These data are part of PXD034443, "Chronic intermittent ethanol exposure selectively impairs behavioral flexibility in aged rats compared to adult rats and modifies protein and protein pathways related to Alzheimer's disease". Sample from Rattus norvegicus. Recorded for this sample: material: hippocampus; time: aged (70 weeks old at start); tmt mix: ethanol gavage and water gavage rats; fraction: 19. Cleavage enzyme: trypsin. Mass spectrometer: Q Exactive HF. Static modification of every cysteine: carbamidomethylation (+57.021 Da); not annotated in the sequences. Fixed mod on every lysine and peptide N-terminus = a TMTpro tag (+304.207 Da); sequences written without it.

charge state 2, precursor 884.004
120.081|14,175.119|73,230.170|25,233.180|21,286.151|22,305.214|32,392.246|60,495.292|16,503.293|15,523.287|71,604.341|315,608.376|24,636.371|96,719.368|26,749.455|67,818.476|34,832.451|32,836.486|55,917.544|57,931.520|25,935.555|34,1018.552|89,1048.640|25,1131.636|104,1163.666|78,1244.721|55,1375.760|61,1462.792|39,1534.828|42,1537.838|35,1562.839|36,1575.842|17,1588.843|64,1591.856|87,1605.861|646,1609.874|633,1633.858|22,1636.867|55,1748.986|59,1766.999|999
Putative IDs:
* SMILSVLDTSLQR: 0.99
Matched intensity: 58%
Cleavages seen: 10 of 12
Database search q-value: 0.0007
Identified fragments:
120.081|14 <?>,175.119|73 <y1>,230.170|25 <?>,233.180|21 <?>,286.151|22 <y2-17>,305.214|32 <cleaved tag>,392.246|60 <b1>,495.292|16 <a2>,503.293|15 <y4>,523.287|71 <b2>,604.341|315 <y5>,608.376|24 <a3>,636.371|96 <b3>,719.368|26 <y6>,749.455|67 <b4>,818.476|34 <b5-18>,832.451|32 <y7>,836.486|55 <b5>,917.544|57 <b6-18>,931.520|25 <y8>,935.555|34 <b6>,1018.552|89 <y9>,1048.640|25 <b7>,1131.636|104 <y10>,1163.666|78 <b8>,1244.721|55 <y11>,1375.760|61 <y12>,1462.792|39 <?>,1534.828|42 <?>,1537.838|35 <?>,1562.839|36 <?>,1575.842|17 <?>,1588.843|64 <?>,1591.856|87 <?>,1605.861|646 <?>,1609.874|633 <?>,1633.858|22 <?>,1636.867|55 <?>,1748.986|59 <?>,1766.999|999 <parent>